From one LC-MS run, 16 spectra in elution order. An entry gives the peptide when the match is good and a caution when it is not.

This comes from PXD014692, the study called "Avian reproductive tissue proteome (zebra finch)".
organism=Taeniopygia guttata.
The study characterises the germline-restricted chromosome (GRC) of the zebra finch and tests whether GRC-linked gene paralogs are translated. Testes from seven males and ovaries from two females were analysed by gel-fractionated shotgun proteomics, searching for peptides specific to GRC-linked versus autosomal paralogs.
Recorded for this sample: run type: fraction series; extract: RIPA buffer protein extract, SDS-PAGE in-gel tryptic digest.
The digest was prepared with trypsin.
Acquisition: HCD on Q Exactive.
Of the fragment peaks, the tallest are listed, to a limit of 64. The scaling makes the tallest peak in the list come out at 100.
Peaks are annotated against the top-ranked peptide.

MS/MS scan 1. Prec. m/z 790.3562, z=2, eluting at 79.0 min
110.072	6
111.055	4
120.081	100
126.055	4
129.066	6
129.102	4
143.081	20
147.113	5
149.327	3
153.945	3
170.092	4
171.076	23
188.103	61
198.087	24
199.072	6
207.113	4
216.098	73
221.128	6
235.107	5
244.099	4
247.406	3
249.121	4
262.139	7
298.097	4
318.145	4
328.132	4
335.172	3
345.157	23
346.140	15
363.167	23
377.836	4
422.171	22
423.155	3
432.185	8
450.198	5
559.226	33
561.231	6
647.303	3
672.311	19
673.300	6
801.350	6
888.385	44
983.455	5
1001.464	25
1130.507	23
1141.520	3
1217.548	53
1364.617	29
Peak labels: y1 +K 147.11, y2 +D 262.14, y3 +C[Carbamidomethyl] 422.17, y4 +H 559.23, y5 +L 672.31, y6 +E 801.35, y7 +S 888.39, y8 +L 1001.46, y9 +Q[Deamidated] 1130.51, y10 +S 1217.55, y11 +F 1364.62, b2 +NT 216.10, b3 +F 363.17, b4 +S 450.20, y1-H2O 129.10, y8-H2O 983.46, b2-H2O 198.09, b2-NH3 199.07, b3-H2O 345.16, b3-NH3 346.14, b4-H2O 432.19, b5-H2O 561.23, b10-NH3 1141.52, a2 188.10, a3 335.17, internal FS-CO 207.11, internal TF-CO 221.13, internal FS 235.11, internal TF 249.12, internal HC[Carbamidomethyl] 298.10, imm H 110.07, imm F 120.08
Rank 1: NTFSQ[Deamidated]LSELHC[Carbamidomethyl]DK (high)
Molecular formula: C66H102N18O25S; Cleavages seen: 11 of 12

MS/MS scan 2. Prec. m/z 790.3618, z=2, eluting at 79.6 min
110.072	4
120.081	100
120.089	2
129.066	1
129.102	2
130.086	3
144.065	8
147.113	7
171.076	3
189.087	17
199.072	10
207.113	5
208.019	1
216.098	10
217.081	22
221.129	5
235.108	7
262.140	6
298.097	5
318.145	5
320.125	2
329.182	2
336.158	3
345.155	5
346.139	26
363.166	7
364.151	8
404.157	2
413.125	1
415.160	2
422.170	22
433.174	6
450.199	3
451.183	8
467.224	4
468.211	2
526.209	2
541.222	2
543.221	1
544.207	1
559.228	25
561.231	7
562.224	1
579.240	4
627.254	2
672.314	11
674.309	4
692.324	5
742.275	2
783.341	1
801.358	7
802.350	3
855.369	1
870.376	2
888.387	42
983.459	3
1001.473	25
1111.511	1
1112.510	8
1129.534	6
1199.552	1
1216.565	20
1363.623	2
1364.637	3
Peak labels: y1 +K 147.11, y2 +D 262.14, y3 +C[Carbamidomethyl] 422.17, y4 +H 559.23, y5 +L 672.31, y6 +E 801.36, y7 +S 888.39, y8 +L 1001.47, y9 +Q 1129.53, y10 +S 1216.57, y11 +F 1363.62, b2 +N[Deamidated]T 217.08, b3 +F 364.15, b4 +S 451.18, b5 +Q 579.24, b6 +L 692.32, y1-H2O 129.10, y1-NH3 130.09, y3-H2O 404.16, y4-H2O 541.22, y6-H2O 783.34, y7-H2O 870.38, y8-H2O 983.46, y9-H2O 1111.51, y9-NH3 1112.51, y10-NH3 1199.55, b2-H2O 199.07, b3-H2O 346.14, b4-H2O 433.17, b5-H2O 561.23, b6-H2O 674.31, a2 189.09, a3 336.16, internal FS-CO 207.11, internal SQ 216.10, internal FS 235.11, internal HC[Carbamidomethyl] 298.10, internal SQL 329.18, internal FSQ-H2O 345.16, internal FSQ 363.17, internal HC[Carbamidomethyl]D 413.13, internal SELH 467.22, internal LHC[Carbamidomethyl]D 526.21, imm H 110.07, imm F 120.08
Rank 1: N[Deamidated]TFSQLSELHC[Carbamidomethyl]DK (high)
Molecular formula: C66H102N18O25S; Cleavages seen: 11 of 12

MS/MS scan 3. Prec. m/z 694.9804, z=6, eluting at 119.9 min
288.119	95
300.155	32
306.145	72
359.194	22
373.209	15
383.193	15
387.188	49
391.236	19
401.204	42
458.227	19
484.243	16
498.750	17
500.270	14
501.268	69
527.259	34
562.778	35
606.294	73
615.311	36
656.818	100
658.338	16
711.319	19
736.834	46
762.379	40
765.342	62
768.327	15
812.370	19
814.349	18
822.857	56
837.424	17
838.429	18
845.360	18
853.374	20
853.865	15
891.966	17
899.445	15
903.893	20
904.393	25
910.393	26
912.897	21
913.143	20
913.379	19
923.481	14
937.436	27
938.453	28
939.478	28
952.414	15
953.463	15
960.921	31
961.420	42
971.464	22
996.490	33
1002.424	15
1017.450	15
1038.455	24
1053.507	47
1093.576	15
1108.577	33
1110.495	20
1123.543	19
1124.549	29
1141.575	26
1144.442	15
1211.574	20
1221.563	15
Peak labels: y4 501.27, y5 +N 615.31, y6 +F 762.38, y7 +H 899.45, y8 +P 996.49, y8++ 498.75, y9 +G 1053.51, y9++ 527.26, y10 +A 1124.55, y10++ 562.78, y11 +S 1211.57, y11++ 606.29, y12++ +T 656.82, y13++ +C[Carbamidomethyl] 736.83, y14++ +G 765.34, y15++ +N[Deamidated] 822.86, b4 387.19, b5 +I 500.27, b7 +TG 658.34, y4-NH3 484.24, y15-NH3++ 814.35, b10-H2O 939.48, a4 359.19, internal TGE 288.12, internal GEI 300.16, internal TGEI 401.20
Rank 1: VTGEITGLADGEHGFHVHEFGDNTN[Deamidated]GC[Carbamidomethyl]TSAGPHFNPEQK (medium)

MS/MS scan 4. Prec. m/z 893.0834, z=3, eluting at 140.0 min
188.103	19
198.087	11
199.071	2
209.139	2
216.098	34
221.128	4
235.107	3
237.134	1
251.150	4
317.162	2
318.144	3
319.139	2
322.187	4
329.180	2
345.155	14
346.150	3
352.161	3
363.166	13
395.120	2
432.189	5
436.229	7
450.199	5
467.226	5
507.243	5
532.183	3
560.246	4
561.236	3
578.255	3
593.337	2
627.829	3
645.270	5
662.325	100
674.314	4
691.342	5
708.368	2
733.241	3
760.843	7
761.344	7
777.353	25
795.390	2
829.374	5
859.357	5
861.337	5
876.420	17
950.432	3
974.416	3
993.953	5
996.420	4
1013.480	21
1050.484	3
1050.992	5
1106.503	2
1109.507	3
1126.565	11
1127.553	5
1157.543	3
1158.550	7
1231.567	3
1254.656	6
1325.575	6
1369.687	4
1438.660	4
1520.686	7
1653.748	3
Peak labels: y2 +FR 322.19, y3 +N 436.23, y5 +PE 662.33, y6 +D 777.35, y7 +V 876.42, y8 +H 1013.48, y8++ 507.24, y9 +L 1126.57, y10 +K 1254.66, y10++ 627.83, y11 +D 1369.69, y12 +C[Trioxidation] 1520.69, y12++ 760.84, y13++ +H 829.37, y15++ +EL 950.43, y16++ +S 993.95, y17++ +L 1050.48, y20++ +FSQ 1231.57, b2 +NT 216.10, b3 +F 363.17, b4 +S 450.20, b5 +Q 578.26, b6 +L 691.34, b2-H2O 198.09, b2-NH3 199.07, b3-H2O 345.16, b4-H2O 432.19, b5-H2O 560.25, b5-NH3 561.24, b6-NH3 674.31, b7-NH3 761.34, a2 188.10, internal HV-CO 209.14, internal FS 235.11, internal HV 237.13, internal LH 251.15, internal SQL 329.18, internal HVD 352.16, internal C[Trioxidation]DK 395.12, internal SELH 467.23, internal HC[Trioxidation]DK 532.18, y17++ 13C 1050.99
Rank 1: NTFSQLSELHC[Trioxidation]DKLHVDPENFR (fairly high)
Molecular formula: C114H173N33O40S; Cleavages seen: 17 of 21

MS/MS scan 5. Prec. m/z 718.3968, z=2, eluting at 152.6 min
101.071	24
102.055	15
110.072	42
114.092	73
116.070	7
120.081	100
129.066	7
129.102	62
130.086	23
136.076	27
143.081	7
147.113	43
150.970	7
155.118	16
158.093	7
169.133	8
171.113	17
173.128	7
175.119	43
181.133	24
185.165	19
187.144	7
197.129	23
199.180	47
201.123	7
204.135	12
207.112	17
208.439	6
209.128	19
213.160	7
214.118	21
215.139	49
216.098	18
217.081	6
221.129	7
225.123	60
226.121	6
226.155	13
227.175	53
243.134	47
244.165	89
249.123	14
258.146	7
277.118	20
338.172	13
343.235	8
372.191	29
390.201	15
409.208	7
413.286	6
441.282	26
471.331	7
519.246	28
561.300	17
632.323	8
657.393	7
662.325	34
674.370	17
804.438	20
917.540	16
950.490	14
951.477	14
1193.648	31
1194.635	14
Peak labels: y1 +K 147.11, y2 +P 244.17, y3 +V 343.24, y4 +K 471.33, y6 +AD 657.39, y8 +LF 917.54, y10 +FE 1193.65, b2 +[Acetyl]-VT 243.13, b3 +F 390.20, b4 +E 519.25, b5 +L 632.32, y1-H2O 129.10, y1-NH3 130.09, y2-H2O 226.16, b2-H2O 225.12, b3-H2O 372.19, a1 114.09, a2 215.14, internal VP-CO 169.13, internal VP 197.13, internal TF-CO 221.13, internal TF 249.12, internal FE 277.12, imm E 102.06, imm F 120.08
Rank 1: [Acetyl]-VTFELFADKVPK (fairly high)
Molecular formula: C69H106N14O19; Cleavages seen: 9 of 11

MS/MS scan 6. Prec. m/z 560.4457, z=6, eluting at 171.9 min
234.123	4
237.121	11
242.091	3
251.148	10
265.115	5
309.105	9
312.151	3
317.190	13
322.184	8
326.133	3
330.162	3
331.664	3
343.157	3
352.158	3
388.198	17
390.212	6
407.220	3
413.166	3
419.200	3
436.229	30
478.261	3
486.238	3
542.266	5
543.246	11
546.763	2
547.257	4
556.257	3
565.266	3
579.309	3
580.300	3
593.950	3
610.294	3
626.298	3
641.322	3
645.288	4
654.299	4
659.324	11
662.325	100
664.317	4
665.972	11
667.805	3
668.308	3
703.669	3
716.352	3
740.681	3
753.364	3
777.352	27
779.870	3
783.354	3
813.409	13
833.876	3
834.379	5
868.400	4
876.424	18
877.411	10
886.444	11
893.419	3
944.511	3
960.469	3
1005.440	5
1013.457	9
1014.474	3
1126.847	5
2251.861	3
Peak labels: y2 +FR 322.18, y3 +N 436.23, y4 +E 565.27, y5 +P 662.33, y5++ 331.66, y6 +D 777.35, y7 +V 876.42, y8 +H 1013.46, y13++ 833.88, y13+++ 556.26, y14+++ +L 593.95, y16+++ +SE 665.97, y17+++ +L 703.67, b3 +NLD 343.16, b8 886.44, y3-NH3 419.20, y4-H2O 547.26, y5-NH3 645.29, b3-NH3 326.13, b4-NH3 413.17, b13-NH3++ 716.35, internal LH 251.15, internal VDP 312.15, internal LSE 330.16, internal HVD 352.16, y13++ 13C 834.38
Rank 1: NLDSIKNTFSQLSELHC[Carbamidomethyl]DKLHVDPENFR selected as M+1 (fairly high)
Molecular formula: C145H226N42O48S; Cleavages seen: 13 of 27

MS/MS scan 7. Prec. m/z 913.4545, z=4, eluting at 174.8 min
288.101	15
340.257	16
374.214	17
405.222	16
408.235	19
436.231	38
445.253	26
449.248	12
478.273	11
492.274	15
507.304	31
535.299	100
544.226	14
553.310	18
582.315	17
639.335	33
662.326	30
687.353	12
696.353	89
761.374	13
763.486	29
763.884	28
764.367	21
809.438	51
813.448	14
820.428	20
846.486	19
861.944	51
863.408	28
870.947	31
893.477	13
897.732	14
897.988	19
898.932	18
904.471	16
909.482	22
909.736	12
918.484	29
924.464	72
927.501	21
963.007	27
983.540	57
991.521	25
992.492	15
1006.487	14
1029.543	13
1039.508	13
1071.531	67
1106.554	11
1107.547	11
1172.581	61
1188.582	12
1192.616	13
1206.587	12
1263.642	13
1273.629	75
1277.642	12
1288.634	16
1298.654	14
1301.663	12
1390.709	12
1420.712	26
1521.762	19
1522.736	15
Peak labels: y3 +QAR 374.21, y4 +A 445.25, y5 +H 582.32, y6 +G 639.34, y7 +G 696.35, y8 +L 809.44, y8++ 405.22, y9 +D 924.46, y10 +F 1071.53, y11 +T 1172.58, y12 +T 1273.63, y13 +F 1420.71, y14 +T 1521.76, y14++ 761.37, y16++ +GM[Oxidation] 863.41, y17++ +A 898.93, b4 436.23, b5 +V 535.30, b8 +PTL 846.49, b9 +H 983.54, b9++ 492.27, b14++ 763.88, b15++ +L 820.43, b16++ +T 870.95, b17++ +I 927.50, b18++ +A 963.01, b19++ +G 991.52, b16-H2O++ 861.94, b17-H2O++ 918.48, b21-H2O++ 1106.55, a4 408.24, a5 507.30, internal PTLH 449.25, internal PTSEE 544.23
Rank 1: LGQHVPTLHPTSEELTIAGM[Oxidation]TFTTFDLGGHAQAR selected as M+1 (high)
Molecular formula: C160H249N45O51S; Cleavages seen: 22 of 33

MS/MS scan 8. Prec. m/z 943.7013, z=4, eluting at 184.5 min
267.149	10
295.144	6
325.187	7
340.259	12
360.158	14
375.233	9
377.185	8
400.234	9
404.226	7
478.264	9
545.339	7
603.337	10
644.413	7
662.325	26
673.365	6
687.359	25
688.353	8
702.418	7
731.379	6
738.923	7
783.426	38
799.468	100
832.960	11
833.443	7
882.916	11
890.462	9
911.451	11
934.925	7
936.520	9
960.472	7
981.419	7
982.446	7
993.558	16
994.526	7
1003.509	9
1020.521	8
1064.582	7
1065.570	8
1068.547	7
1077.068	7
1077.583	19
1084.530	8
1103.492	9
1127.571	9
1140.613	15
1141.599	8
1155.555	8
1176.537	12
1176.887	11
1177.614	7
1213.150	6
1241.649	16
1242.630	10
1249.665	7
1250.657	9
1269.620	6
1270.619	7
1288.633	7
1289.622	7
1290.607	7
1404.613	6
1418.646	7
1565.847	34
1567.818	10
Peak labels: y3 +SLR 375.23, y5 +VE 603.34, y6 +V 702.42, y7 +P 799.47, y7++ 400.23, y8 +H 936.52, y9 +G 993.56, y10 +F 1140.61, y11 +T 1241.65, y14 +PNI 1565.85, y14++ 783.43, y15++ +V 832.96, y24+++ 911.45, y26+++ +YL 1003.51, y29+++ +GAD 1084.53, b3 +MLD 360.16, b12 1404.61, b19++ 1103.49, y18-H2O++ 994.53, y23-NH3++ 1289.62, internal PNI 325.19
Rank 1: MLDC[Carbamidomethyl]GADYLHLDVM[Oxidation]DGHFVPNITFGHPVVESLR selected as M+1 (medium)

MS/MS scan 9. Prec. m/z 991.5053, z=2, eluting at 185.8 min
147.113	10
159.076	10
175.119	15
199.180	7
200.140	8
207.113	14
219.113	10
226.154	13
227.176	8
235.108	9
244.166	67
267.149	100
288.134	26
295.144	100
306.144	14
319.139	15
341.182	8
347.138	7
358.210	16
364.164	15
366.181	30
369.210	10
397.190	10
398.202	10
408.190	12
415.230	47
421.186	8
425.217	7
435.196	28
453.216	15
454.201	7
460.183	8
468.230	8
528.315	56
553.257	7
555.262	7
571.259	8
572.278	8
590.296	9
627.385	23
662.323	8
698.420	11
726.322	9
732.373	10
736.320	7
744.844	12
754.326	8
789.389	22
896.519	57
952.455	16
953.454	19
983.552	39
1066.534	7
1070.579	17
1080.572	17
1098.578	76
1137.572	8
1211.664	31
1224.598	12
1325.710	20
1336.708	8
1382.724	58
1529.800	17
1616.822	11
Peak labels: y1 +K 147.11, y2 +P 244.17, y3 +N 358.21, y4 +G 415.23, y5 +L 528.32, y6 +V 627.39, y7 +A 698.42, y9 +PT 896.52, y10 +S 983.55, y11 +S[Formyl] 1098.58, y12 +L 1211.66, y13 +N 1325.71, y14 +G 1382.72, y15 +F 1529.80, y16 +S 1616.82, b2 +FF 295.14, b3 +A 366.18, b4 +S 453.22, y2-H2O 226.15, y3-NH3 341.18, y4-NH3 398.20, y11-H2O 1080.57, b7-NH3 754.33, a2 267.15, a4 425.22, internal AS 159.08, internal SF-CO 207.11, internal FA 219.11, internal SF 235.11, internal FAS-H2O 288.13, internal FAS 306.14, internal FGN 319.14
Rank 1: FFASFGNLS[Formyl]SPTAVLGNPK (fairly high); FFASFGNLSS[Formyl]PTAVLGNPK (very low)
Too few site-determining ions to place the modification firmly.
Molecular formula: C92H136N22O27; Cleavages seen: 16 of 18

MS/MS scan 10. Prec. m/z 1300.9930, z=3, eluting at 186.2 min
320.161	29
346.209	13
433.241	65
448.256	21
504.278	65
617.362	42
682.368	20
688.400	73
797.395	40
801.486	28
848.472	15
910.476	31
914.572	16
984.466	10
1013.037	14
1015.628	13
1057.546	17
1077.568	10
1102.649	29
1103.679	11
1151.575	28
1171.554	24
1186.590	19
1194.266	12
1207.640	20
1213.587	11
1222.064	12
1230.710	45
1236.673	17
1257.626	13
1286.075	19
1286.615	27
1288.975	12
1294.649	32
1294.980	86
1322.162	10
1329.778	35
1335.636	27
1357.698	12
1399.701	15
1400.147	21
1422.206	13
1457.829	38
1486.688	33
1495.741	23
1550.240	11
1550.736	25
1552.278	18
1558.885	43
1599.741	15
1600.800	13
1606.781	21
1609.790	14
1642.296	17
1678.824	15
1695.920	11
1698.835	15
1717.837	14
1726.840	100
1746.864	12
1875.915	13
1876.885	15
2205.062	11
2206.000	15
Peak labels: y3 +QAK 346.21, y4 +S 433.24, y5 +A 504.28, y6 +L 617.36, y7 +A 688.40, y8 +I 801.49, y9 +L 914.57, y10 +T 1015.63, y11 +S 1102.65, y12 +Q 1230.71, y13 +V 1329.78, y14 +Q 1457.83, y15 +T 1558.89, y16 +H 1695.92, y16++ 848.47, y19++ +NTN 1013.04, y20++ +E 1077.57, y22++ +LF 1207.64, y24++ +ND 1322.16, y25++ +A 1357.70, y26++ +E 1422.21, y27++ +F 1495.74, y28++ +I 1552.28, y29++ +D 1609.79, y31++ +PH 1726.84, y32+++ +K 1194.27, b3 +YGV 320.16, b4 +K 448.26, b6 +PH 682.37, b7 +D 797.40, b8 +I 910.48, b9 +F 1057.55, b10 +E 1186.59, b11 +A 1257.63, b13 +ND 1486.69, b15 +LF 1746.86, b16 +E 1875.92, b19 +NTN 2205.06, b20++ +H 1171.55, b21++ +T 1222.06, b22++ +Q 1286.08, b23++ +V 1335.64, b27++ 1550.24, b28++ +I 1606.78, b29++ +A 1642.30, b30++ +L 1698.84, y29-H2O++ 1600.80, y31-H2O++ 1717.84, precursor-H2O+++ 1294.65, precursor-NH3+++ 1294.98, b27++ 13C 1550.74
Rank 1: YGVKPHDIFEANDLFENTNHTQVQSTLIALASQAK selected as M+1 (high)
Molecular formula: C173H267N47O56; Cleavages seen: 25 of 34

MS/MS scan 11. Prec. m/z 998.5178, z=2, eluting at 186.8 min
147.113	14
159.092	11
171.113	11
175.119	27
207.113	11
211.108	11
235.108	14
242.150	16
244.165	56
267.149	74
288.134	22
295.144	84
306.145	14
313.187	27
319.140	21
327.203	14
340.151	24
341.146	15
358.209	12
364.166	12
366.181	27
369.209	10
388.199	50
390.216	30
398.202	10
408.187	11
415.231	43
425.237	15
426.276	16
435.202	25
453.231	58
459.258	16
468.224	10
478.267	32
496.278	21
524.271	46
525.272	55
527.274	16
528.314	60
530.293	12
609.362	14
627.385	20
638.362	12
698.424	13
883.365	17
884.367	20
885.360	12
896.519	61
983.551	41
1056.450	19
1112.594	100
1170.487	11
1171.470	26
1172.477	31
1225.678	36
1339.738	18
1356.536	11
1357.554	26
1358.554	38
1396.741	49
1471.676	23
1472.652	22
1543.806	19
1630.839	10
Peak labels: y1 +K 147.11, y2 +P 244.17, y3 +N 358.21, y4 +G 415.23, y5 +L 528.31, y11 1112.59, y12 +L 1225.68, y14 +GN 1396.74, y15 +F 1543.81, y16 +S 1630.84, b2 +FF 295.14, b3 +A 366.18, y4-NH3 398.20, b4-H2O 435.20, a2 267.15, internal FAS-H2O 288.13, internal FAS 306.15, internal FGN 319.14
Rank 1: FFASFGNLS[Formyl]SPTALLGNPK (low); FFASFGNLSS[Formyl]PTALLGNPK (low); FFASFGNLSSPT[Formyl]ALLGNPK (very low)
Too few site-determining ions to place the modification firmly.

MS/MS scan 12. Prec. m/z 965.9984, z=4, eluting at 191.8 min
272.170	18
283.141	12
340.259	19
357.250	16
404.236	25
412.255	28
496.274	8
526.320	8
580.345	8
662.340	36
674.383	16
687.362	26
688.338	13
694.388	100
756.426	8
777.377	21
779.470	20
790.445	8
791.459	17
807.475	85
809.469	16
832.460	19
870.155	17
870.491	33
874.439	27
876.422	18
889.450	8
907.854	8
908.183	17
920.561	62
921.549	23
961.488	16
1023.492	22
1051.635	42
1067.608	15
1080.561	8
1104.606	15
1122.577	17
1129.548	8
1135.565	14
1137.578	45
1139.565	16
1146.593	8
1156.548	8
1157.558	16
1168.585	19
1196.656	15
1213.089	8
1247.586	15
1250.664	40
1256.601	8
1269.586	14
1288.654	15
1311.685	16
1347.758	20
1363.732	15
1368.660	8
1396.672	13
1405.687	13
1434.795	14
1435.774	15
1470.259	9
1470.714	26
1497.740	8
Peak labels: none made
Rank 1: unknown

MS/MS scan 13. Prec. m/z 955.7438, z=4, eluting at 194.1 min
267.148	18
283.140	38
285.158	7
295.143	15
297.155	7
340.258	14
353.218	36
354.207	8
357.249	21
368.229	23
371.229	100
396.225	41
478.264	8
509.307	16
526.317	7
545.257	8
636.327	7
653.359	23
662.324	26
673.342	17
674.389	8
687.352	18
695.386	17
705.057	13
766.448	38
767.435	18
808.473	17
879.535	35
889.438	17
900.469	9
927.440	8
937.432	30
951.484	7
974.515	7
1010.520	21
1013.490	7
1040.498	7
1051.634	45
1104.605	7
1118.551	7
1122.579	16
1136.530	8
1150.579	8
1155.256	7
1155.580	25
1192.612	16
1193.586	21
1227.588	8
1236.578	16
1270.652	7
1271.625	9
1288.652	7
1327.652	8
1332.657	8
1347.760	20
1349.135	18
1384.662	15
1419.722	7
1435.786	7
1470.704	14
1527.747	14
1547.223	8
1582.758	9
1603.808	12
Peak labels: y3 +IPK 357.25, y9 1051.63, y9++ 526.32, y12 +PQA 1347.76, y12++ 674.39, y23++ 1332.66, y25++ +FE 1470.70, b3 +KEI 371.23, b6 +PAN 653.36, b7 +I 766.45, b8 +I 879.54, b11 +FED 1270.65, b19++ 1136.53, b21++ +IS 1236.58, b23++ +PQ 1349.14, b24++ +A 1384.66, b31+++ 1192.61, b3-H2O 353.22, b3-NH3 354.21, b6-NH3 636.33, b21-H2O++ 1227.59, internal PAN 283.14, internal PQA 297.16, internal IPAN 396.23, internal PANII 509.31, internal PTHFLV 695.39
Rank 1: KEIPANIIFEDEQ[Deamidated]C[Carbamidomethyl]LAFHDISPQAPTHFLVIPK selected as M+1 (fairly high)
Molecular formula: C176H268N42O51S; Cleavages seen: 12 of 32

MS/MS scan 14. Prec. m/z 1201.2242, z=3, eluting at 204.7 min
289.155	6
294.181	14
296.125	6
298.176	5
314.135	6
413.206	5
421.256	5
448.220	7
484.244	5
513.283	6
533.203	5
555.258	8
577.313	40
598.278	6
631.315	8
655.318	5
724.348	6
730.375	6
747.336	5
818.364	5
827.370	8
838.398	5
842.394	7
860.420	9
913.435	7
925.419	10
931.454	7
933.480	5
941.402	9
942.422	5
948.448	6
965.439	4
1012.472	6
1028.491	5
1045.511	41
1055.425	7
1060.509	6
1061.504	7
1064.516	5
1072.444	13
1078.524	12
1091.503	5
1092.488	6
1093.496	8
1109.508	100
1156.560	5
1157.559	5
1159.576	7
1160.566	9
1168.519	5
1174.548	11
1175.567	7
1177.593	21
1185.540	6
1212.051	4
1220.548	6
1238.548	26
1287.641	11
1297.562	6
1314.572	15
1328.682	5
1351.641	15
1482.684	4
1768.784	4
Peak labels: y2 +FK 294.18, y4 +PW 577.31, y4++ 289.16, y5 +M[Oxidation] 724.35, y6 +N 838.40, y7 +S 925.42, y8 +S 1012.47, y9 +P 1109.51, y9++ 555.26, y10 +E 1238.55, y11 +L 1351.64, y12 +M 1482.68, y15 +GDN 1768.78, y21++ 1212.05, b4 448.22, b8 860.42, b9 +A 931.45, b10 +F 1078.52, b11 +V 1177.59, y9-CH4SO 1045.51, y9-H2O 1091.50, y9-NH3 1092.49, y10-CH4SO 1174.55, y10-H2O 1220.55, y11-CH4SO 1287.64, b8-H2O 842.39, b9-H2O 913.44, b10-H2O 1060.51, b10-NH3 1061.50, b11-H2O 1159.58, b11-NH3 1160.57, internal PDT-H2O 296.13, internal PIS 298.18, internal PDT 314.14, internal PDTV 413.21, internal PDTVA 484.24, internal PSSNM[Oxidation] 533.20, internal PDTVAF 631.32, internal PISGWN 655.32, y9-NH3 13C 1093.50
Rank 1: IGYNPDTVAFVPISGWNGDNMLEPSSNM[Oxidation]PWFK selected as M+2 (medium); IGYNPDTVAFVPISGWN[Deamidated]GDNMLEPSSNM[Oxidation]PWFK selected as M+1 (very low)
Either deamidation, or the instrument picked a heavier isotope.

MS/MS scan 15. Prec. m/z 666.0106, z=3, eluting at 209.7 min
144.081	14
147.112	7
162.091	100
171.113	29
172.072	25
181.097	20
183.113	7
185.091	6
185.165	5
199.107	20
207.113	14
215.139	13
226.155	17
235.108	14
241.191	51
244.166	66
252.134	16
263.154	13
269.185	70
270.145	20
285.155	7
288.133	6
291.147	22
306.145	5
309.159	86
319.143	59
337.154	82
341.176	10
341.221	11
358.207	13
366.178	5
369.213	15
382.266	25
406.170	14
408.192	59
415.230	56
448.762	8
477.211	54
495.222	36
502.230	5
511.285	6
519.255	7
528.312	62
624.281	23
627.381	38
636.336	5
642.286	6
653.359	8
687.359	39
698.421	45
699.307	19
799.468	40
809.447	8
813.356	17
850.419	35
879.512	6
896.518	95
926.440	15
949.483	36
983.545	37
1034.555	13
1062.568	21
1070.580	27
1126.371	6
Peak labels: y1 +K 147.11, y2 +P 244.17, y3 +N 358.21, y4 +G 415.23, y5 +L 528.31, y6 +V 627.38, y7 +A 698.42, y8 +T 799.47, y9 +P 896.52, y9++ 448.76, y10 +S 983.55, y11 +S 1070.58, b2 +[Acetyl]-FF 337.15, b3 +A 408.19, b4 +S 495.22, b5 +F 642.29, b6 +G 699.31, b7 +N 813.36, b8 +L 926.44, y2-H2O 226.16, y3-NH3 341.18, y5-NH3 511.29, b2-H2O 319.14, b4-H2O 477.21, b5-H2O 624.28, a1 162.09, a2 309.16, internal AV 171.11, internal GN 172.07, internal PT-H2O 181.10, internal SP 185.09, internal PT 199.11, internal SF-CO 207.11, internal SF 235.11, internal PTA-H2O 252.13, internal PTA 270.15, internal GNL 285.16, internal FAS-H2O 288.13, internal FAS 306.15, internal PTAV 369.21, internal SFGN 406.17
Rank 1: [Acetyl]-FFASFGNLSSPTAVLGNPK (fairly high)
Molecular formula: C93H138N22O27; Cleavages seen: 17 of 18

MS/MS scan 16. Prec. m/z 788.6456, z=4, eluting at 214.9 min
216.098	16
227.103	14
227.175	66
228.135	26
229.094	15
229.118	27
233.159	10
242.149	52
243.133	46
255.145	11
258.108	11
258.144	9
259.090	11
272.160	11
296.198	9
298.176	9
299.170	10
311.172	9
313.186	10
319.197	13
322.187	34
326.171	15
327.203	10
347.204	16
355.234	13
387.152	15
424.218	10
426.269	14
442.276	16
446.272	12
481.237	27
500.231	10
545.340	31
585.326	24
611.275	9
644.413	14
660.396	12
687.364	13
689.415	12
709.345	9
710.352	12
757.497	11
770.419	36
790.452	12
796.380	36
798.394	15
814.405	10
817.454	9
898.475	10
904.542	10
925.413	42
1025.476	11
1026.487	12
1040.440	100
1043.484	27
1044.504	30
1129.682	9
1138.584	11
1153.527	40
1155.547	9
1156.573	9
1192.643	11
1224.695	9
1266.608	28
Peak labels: y2 +FR 322.19, y5 +NC[Carbamidomethyl]I 709.35, y6 +S 796.38, y7 +E 925.41, y8 +D 1040.44, y9 +L 1153.53, y10 +L 1266.61, b2 +LE 243.13, b5 +TQL 585.33, b9 1043.48, b10 +I 1156.57, b3-H2O 326.17, b7-NH3 798.39, b9-H2O 1025.48, b9-NH3 1026.49, b10-H2O 1138.58, internal NIV 327.20, internal LQL 355.23, internal QEE 387.15, internal QEEL 500.23, y5 13C 710.35
Rank 1: LETQLTENNIVQEELQLLDESNC[Carbamidomethyl]IFR selected as M+3 (fairly high)
Molecular formula: C134H218N36O49S; Cleavages seen: 11 of 25